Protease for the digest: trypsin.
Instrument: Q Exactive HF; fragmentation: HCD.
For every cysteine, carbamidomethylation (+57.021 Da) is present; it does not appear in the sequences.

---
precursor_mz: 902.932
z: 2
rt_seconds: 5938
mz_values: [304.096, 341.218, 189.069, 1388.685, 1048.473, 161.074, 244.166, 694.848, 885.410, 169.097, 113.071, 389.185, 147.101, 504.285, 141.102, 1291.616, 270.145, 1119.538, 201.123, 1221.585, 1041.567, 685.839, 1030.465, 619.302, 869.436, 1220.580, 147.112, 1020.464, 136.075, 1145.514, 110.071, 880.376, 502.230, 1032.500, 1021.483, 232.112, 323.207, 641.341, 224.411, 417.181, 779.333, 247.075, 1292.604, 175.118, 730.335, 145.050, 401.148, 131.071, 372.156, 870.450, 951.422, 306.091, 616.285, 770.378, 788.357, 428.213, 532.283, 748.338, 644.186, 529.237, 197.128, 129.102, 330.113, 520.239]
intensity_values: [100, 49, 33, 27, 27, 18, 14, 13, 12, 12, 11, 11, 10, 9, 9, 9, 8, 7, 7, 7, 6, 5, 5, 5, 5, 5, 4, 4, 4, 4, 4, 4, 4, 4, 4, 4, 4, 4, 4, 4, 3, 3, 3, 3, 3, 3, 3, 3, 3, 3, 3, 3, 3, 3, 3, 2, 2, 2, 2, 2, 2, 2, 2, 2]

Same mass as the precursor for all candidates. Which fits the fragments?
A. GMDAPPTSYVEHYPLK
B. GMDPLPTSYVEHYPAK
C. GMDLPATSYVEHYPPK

C, namely GMDLPATSYVEHYPPK.

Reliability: almost certain
Annotated peaks: 110.071 immonium H, 129.102 y1-H2O+, 136.075 immonium Y, 141.102 int(PA-CO), 147.112 y1+, 161.074 a2+, 169.097 int(PA), 189.069 b2+, 244.166 y2+, 247.075 int(MD), 270.145 int(PAT), 304.096 b3+, 323.207 y3-H2O+, 341.218 y3+, 389.185 a4+, 417.181 b4+, 504.285 y4+, 520.239 int(PATSY), 529.237 int(YVEH), 641.341 y5+, 685.839 y12-H2O++, 694.848 y12++, 770.378 y6+, 869.436 y7+, 1032.500 y8+, 1119.538 y9+, 1220.580 y10+, 1221.585 y10+ iso1, 1291.616 y11+, 1388.685 y12+